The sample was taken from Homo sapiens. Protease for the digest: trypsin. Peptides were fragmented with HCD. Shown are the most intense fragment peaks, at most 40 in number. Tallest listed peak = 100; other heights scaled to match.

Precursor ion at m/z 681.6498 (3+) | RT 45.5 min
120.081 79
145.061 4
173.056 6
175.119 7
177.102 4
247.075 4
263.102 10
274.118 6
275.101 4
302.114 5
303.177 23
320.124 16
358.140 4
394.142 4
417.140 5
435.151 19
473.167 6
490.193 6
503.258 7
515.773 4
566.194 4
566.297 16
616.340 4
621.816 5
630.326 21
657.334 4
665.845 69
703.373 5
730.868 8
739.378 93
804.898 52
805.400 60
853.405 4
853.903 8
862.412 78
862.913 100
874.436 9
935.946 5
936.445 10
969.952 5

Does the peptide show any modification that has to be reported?
No, none to report.

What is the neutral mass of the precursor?
Neutral mass = 3 × (m/z − 1.00728) = 2041.928 Da.

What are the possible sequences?
DGFDMFAQTRGNSLAEQR
Reliability: very strong, 99%
Runners-up: n/a

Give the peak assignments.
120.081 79 imm(F)
145.061 4 a2
173.056 6 b2
175.119 7 y1
177.102 4 unassigned
247.075 4 int(DM)
263.102 10 int(FD)
274.118 6 unassigned
275.101 4 unassigned
302.114 5 b3-H2O
303.177 23 y2
320.124 16 b3
358.140 4 unassigned
394.142 4 int(FDM)
417.140 5 b4-H2O
435.151 19 b4
473.167 6 unassigned
490.193 6 unassigned
503.258 7 y4
515.773 4 y9++
566.194 4 b5
566.297 16 y10++
616.340 4 y5
621.816 5 y11-NH3++
630.326 21 y11++
657.334 4 y12-NH3++
665.845 69 y12++
703.373 5 y6
730.868 8 y13-NH3++
739.378 93 y13++
804.898 52 y14++
805.400 60 y14++ 13C
853.405 4 y15-H2O++
853.903 8 y15-NH3++
862.412 78 y15++
862.913 100 y15++ 13C
874.436 9 y8
935.946 5 y16++
936.445 10 y16++ 13C
969.952 5 unassigned

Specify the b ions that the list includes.
b2, b3, b4 and b5.